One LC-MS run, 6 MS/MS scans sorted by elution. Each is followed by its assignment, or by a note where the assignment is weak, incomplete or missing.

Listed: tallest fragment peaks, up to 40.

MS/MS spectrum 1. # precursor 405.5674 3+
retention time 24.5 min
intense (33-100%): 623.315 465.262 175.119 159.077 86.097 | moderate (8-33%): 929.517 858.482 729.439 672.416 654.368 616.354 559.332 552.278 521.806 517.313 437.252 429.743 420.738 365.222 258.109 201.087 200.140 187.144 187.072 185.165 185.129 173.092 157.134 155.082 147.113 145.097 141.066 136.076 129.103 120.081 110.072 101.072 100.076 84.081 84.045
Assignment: ATLAELGQAK(+57.02)R, more likely than not
Identified fragments: L/I immonium = 86.097; y8^2+ = 465.262; y1 = 175.119; y4 = 559.332; y5 = 616.354; a2 = 145.097; b2 = 173.092; E-H2O immonium = 84.045; y7 = 858.482; y6 = 729.439; y6^2+ = 365.222; internal LA-CO = 157.134; y7^2+ = 429.743; internal LA = 185.129; b2-H2O = 155.082; y8 = 929.517; y7-H2O^2+ = 420.738; internal AE = 201.087; y9^2+ = 521.806; Q immonium = 101.072

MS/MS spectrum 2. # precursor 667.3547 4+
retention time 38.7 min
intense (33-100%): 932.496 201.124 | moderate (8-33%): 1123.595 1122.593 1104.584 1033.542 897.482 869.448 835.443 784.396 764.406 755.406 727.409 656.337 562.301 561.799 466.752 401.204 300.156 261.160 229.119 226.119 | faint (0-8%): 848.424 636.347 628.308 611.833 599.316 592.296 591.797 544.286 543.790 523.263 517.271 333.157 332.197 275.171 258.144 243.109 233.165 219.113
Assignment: ARIEEGVNENAFLVPQIGVTHDQK at M+2, highly likely
Chemical formula: C116H186N34O38 | Intensity explained: 56% | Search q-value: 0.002 | Residues the ladder does not order: A1-E5, E9-A11, F12-V14, P15-Q16, G18-V19, T20-D22, Q23-K24
Identified fragments: internal VT = 201.124; y10 M+1 = 1123.595; y10^2+ M+1 = 562.301; y10 = 1122.593; y10^2+ = 561.799; b7 = 755.406; b6 = 656.337; internal PQ = 226.119; y7 = 784.396; a7 = 727.409; y8 = 897.482; y10-H2O = 1104.584; b8 = 869.448; internal FL = 261.160; y19^2+ = 1033.542; internal AFL = 332.197; b11^2+ = 592.296; y5 = 628.308; internal FL-CO = 233.165; y2 = 275.171; b5 = 599.316; internal AF = 219.113; y2-NH3 = 258.144; internal NAF = 333.157

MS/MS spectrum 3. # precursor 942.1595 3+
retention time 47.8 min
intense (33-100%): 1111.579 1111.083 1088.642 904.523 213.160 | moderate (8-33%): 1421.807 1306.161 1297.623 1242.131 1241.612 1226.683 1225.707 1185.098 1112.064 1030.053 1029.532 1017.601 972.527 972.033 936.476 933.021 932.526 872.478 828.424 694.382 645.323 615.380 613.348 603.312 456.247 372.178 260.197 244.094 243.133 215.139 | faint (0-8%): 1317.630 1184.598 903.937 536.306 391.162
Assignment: IVENFYDAQHANPVHALPISAFELK at M+1, almost certain
Chemical formula: C131H195N33O37 | Intensity explained: 79% | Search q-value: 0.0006 | Residues the ladder does not order: I1-V2, A8-Q9, H10-N12, P13-V14, P18-I19, S20-A21, F22-E23, L24-K25
Identified fragments: y8 = 904.523; y20^2+ M+1 = 1111.579; b2 = 213.160; y10 = 1088.642; y20^2+ = 1111.083; y11 = 1225.707; y23^2+ = 1306.161; y9 = 1017.601; y19^2+ = 1029.532; y18^2+ M+1 = 972.527; y11^2+ = 613.348; y13 = 1421.807; y16^2+ = 872.478; y21^2+ M+1 = 1185.098; y2 = 260.197; internal PISAFE = 645.323; y22^2+ = 1241.612; internal EL-CO = 215.139; y23-NH3^2+ = 1297.623; y18^2+ = 972.033; b4 = 456.247; internal EN = 244.094; internal EL = 243.133; b5 = 603.312; y6 = 694.382; b16^2+ = 903.937; y4 = 536.306; y21^2+ = 1184.598; internal ENF = 391.162

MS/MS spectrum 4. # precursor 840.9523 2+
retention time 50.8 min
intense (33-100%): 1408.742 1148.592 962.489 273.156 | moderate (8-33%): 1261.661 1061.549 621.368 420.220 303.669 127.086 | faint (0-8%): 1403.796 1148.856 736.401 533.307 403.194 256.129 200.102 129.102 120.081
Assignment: TK(+43.01)FISVPEDYLLGR, more likely than not; else (+43.01)-TKFISVPEDYLLGR, less likely
Identified fragments, assuming the first: y8 = 962.489; y10 = 1148.592; y12 = 1408.742; b2 = 273.156; b3 = 420.220; y11 = 1261.661; y5 = 621.368; y9 = 1061.549; b3-NH3 = 403.194; b2-NH3 = 256.129; F immonium = 120.081; y6 = 736.401; b4 = 533.307

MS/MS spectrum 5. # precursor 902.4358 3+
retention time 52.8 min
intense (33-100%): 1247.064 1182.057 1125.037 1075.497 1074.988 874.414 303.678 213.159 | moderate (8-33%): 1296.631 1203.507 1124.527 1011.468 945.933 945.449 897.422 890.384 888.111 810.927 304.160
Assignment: IVMNVQIQSPEQLEEAAEQIEER + a sodium ion in place of a proton (+21.982 Da) (site open), about even
Identified fragments: y18^2+ M+1 = 1075.497; y21^2+ = 1247.064; b2 = 213.159; y18^2+ = 1074.988; y7 = 874.414; y19^2+ M+1 = 1125.037; y15^2+ = 890.384; y8 = 945.449; y2 = 304.160; y19^2+ = 1124.527

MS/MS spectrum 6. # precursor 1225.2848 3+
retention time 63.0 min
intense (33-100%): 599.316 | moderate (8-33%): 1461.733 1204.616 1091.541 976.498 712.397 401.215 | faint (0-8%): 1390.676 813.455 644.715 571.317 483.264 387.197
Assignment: GSAK(+43.01)LALEGDTGELGEVAIMNLADALDTYIPTPER, less likely; else (+43.01)-GSAKLALEGDTGELGEVAIMNLADALDTYIPTPER, less likely
Identified fragments, assuming the first: y5 = 599.316; y6 = 712.397; y3 = 401.215; y9 = 1091.541; y13 = 1461.733; y10 = 1204.616; y8 = 976.498; y12 = 1390.676; b8 = 813.455; b5-NH3 = 483.264; b6 = 571.317; b4 = 387.197

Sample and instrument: Sample source (organism): Burkholderia sp. H5.7(2011). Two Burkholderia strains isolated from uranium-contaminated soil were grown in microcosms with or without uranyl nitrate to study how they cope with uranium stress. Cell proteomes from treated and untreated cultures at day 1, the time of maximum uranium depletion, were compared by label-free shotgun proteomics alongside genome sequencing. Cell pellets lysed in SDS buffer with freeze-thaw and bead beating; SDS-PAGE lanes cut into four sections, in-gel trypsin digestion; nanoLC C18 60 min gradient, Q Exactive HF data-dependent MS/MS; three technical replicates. The protease here was trypsin.